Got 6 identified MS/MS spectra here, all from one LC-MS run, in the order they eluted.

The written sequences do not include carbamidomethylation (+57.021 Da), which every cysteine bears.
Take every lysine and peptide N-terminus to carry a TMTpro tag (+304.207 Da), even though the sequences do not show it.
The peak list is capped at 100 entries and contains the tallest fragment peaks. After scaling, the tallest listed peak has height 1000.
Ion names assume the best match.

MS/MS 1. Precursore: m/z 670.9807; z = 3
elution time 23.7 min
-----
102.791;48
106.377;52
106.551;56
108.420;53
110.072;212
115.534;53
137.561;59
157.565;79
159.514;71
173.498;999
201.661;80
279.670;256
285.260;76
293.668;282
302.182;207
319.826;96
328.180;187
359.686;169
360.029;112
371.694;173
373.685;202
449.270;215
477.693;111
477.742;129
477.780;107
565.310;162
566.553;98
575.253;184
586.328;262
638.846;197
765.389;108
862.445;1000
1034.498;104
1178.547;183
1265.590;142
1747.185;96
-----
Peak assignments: y4 (565.310), y6 (765.389), y7 (862.445), y9 (1034.498), y11 (1178.547), y12 (1265.590), b2 (449.270), b3 (586.328), b3^2+ (293.668), b4^2+ (373.685), b9^2+ (575.253), immonium H (110.072)
Top hit: GSHCSGSGDPAEYNLR [0.99]

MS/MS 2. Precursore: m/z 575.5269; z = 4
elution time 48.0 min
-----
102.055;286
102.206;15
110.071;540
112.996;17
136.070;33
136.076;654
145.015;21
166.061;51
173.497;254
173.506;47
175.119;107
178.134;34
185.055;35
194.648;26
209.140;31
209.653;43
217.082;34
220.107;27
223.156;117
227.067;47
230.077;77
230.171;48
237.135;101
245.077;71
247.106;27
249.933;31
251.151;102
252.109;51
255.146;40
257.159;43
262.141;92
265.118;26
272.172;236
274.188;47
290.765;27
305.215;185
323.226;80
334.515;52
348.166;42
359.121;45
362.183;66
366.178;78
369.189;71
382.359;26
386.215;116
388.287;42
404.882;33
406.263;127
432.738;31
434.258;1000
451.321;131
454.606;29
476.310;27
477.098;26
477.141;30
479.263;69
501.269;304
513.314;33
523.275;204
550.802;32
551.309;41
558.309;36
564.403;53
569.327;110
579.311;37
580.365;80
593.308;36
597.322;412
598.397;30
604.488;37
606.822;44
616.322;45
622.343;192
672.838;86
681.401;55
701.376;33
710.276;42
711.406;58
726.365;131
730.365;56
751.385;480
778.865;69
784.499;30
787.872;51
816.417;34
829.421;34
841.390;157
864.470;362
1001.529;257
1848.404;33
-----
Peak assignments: y1 (175.119), y2 (272.172), y3 (386.215), y4 (523.275), y4^2+ (262.141), y5 (622.343), y6 (751.385), y7 (864.470), y7^2+ (432.738), y8 (1001.529), y8^2+ (501.269), y8^3+ (334.515), y9^2+ (550.802), y11^2+ (672.838), b1 (434.258), b2 (597.322), b3 (726.365), b4 (841.390), y2-NH3 (255.146), y3-NH3 (369.189), y13-NH3^2+ (778.865), b2-H2O (579.311), a1 (406.263), a2 (569.327), internal-VH-CO (209.140), internal-ED-CO (217.082), internal-HI-CO (223.156), internal-ED-H2O (227.067), internal-DN (230.077), internal-VH (237.135), internal-ED (245.077), internal-HI (251.151), internal-HN (252.109), internal-EVH-H2O (348.166), internal-EDN (359.121), internal-EVH (366.178), internal-EVHI (479.263), immonium E (102.055), immonium H (110.071), immonium Y (136.076), intact tag (305.215)
Top hit: EYEDNDEVHIEVHNPR [0.99]

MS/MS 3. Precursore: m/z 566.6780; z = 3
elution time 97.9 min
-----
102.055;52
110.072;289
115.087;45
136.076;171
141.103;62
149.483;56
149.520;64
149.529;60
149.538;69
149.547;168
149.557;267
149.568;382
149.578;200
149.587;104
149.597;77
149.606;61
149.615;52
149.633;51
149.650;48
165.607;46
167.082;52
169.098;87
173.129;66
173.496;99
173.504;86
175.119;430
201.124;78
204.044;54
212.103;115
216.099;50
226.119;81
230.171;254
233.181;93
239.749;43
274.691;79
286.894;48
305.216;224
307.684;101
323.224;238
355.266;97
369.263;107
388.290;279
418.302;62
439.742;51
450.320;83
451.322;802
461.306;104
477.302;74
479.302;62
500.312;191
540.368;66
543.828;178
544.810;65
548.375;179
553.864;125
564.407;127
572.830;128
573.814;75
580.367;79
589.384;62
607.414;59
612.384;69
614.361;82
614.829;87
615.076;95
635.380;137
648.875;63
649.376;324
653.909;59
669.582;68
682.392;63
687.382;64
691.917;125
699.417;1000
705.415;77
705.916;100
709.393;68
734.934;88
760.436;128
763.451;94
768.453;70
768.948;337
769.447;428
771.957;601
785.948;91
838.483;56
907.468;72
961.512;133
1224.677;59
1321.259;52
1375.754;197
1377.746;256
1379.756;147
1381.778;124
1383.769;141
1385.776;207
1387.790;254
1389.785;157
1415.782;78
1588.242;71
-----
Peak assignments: y1 (175.119), y5 (612.384), y6 (699.417), y8 (961.512), b1^2+ (369.263), b3^2+ (500.312), b4^2+ (543.828), b6^2+ (649.376), b7^2+ (705.916), y6-NH3 (682.392), intact tag (305.216)
Top hit: KFDSPNILR [0.99]

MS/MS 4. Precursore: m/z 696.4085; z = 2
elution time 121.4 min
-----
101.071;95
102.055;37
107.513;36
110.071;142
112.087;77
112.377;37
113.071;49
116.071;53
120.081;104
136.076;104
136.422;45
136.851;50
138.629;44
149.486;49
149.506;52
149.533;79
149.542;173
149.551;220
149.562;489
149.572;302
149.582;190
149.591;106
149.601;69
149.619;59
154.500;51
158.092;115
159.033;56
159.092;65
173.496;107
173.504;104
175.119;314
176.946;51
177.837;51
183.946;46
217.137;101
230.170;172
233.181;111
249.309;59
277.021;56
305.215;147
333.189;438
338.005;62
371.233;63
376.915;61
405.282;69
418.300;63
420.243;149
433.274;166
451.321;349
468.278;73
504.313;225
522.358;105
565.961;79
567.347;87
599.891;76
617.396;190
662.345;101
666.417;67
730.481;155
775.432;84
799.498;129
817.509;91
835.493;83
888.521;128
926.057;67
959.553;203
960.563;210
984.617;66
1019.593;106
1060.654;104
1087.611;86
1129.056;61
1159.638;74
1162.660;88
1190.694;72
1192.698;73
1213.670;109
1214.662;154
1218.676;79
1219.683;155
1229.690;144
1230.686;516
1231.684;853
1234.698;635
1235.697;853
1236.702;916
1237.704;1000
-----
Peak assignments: y1 (175.119), y3 (333.189), y6 (662.345), y7 (775.432), y8 (888.521), y9 (959.553), b1 (433.274), b2 (504.313), b3 (617.396), b4 (730.481), b5 (817.509), y1-NH3 (158.092), b5-H2O (799.498), a1 (405.282), immonium Q (101.071), immonium E (102.055), immonium R-NH3 (112.087), intact tag (305.215), y9 13C (960.563)
Top hit: QALLSLEGTR [0.90]

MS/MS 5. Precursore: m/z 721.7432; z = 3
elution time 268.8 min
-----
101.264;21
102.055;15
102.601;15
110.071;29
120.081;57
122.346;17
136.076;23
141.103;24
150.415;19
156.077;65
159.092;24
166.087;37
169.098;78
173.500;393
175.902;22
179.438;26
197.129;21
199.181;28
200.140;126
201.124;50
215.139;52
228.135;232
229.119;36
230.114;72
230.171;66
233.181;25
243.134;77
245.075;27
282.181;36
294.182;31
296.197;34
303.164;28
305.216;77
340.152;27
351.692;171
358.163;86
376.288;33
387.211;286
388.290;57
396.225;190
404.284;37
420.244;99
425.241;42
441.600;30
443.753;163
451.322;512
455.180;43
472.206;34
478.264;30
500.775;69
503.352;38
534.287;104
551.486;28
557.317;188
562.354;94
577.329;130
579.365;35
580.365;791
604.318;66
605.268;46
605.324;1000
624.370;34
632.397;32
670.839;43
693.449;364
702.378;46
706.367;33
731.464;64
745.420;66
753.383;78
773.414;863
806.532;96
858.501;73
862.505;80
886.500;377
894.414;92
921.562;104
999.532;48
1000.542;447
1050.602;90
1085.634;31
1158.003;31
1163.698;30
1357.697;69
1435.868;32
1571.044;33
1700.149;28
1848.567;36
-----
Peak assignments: y1 (451.322), y2 (580.365), y3 (693.449), y4 (806.532), y5 (921.562), y6 (1050.602), y7 (1163.698), b1 (420.244), b2 (534.287), b3 (605.324), b4 (702.378), b5 (773.414), b6 (886.500), b7 (1000.542), b10 (1357.697), y2-H2O (562.354), a3 (577.329), a5 (745.420), a6 (858.501), internal-AP-CO (141.103), internal-AP (169.098), internal-LN-CO (200.140), internal-DL-CO (201.124), internal-IE-CO (215.139), internal-LN (228.135), internal-DL (229.119), internal-IE (243.134), internal-ED (245.075), internal-PAL (282.181), internal-IED-H2O (340.152), internal-IED (358.163), internal-PALN (396.225), internal-NIED (472.206), immonium E (102.055), intact tag (305.216)
Top hit: DNAPALNIEDLIEK [0.99]

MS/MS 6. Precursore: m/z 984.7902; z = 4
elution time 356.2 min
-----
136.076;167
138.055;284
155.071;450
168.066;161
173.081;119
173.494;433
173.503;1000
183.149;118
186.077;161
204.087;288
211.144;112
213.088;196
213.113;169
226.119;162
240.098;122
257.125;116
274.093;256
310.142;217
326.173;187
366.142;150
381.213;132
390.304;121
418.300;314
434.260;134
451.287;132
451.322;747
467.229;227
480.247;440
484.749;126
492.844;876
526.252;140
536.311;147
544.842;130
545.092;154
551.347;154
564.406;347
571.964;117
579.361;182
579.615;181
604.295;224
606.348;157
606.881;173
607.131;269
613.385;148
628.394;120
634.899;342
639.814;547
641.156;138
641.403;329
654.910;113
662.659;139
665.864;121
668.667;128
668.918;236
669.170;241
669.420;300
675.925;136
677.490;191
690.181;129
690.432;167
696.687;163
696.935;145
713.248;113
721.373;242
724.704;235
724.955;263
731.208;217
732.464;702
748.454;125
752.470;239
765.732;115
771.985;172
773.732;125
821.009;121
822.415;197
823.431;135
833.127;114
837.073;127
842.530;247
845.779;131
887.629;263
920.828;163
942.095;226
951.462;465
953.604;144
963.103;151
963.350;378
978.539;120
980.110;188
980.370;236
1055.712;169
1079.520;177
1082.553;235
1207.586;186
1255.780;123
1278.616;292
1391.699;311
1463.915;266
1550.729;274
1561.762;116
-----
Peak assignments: y1 (451.322), y2 (564.406), y3 (677.490), y5 (887.629), y6^2+ (492.844), y7 (1055.712), y11 (1463.915), y11^2+ (732.464), b3 (606.348), b4 (721.373), b5 (822.415), b6 (951.462), b7 (1079.520), b8 (1207.586), b9 (1278.616), b10 (1391.699), internal-PPD (310.142), internal-LPD (326.173), internal-PPDVA (480.247), internal-PDLAE (526.252), internal-PLPDL (536.311)
Top hit: TEADTEQQALPLPDLAEQFAPPDVAPPLLIK [0.99]

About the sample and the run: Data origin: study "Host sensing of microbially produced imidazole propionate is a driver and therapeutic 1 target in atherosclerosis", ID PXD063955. The sample was prepared from Mus musculus. The protease here was trypsin. MS2 spectra: HCD, acquired on Orbitrap Fusion.